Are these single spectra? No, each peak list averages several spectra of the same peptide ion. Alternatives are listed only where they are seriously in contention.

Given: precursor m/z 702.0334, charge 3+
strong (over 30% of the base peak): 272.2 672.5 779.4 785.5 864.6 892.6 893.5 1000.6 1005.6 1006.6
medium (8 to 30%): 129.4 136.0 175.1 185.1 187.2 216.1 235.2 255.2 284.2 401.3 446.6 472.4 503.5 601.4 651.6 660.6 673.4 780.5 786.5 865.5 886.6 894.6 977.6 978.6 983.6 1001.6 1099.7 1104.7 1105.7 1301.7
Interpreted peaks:
  175.1 y1 +R
  272.2 y2 +P
  401.3 y3 +E
  472.4 y4 +A
  601.4 y5 +E
  672.5 y6 +A
  785.5 y7 +I
  886.6 y8 +T
  1000.6 y9 +N
  1099.7 y10 +V
  779.4 b7
  892.6 b8 +I
  1005.6 b9 +I
  503.5 b9++
  1104.7 b10 +V
  660.6 b12++ +NT
  255.2 y2-NH3
  983.6 y9-NH3
  1301.7 b12-H2O
  864.6 a8
  651.6 b12-H2O++ or b5
  673.4 y6 isotope
  780.5 b7 isotope
  786.5 y7 isotope
  893.5 b8 isotope
  1001.6 y9 isotope
  1006.6 b9 isotope
  1105.7 b10 isotope
Peptide: RYMEAAGIIVNTIAEAEPR
Chance of being right: 99%
Calculated monoisotopic mass: 2103.0783 Da
Explained intensity: 85%

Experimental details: Sample organism: Zea mays. How were the ions fragmented? By HCD. Low-resolution MS/MS; allow 0.5 m/z on fragment masses.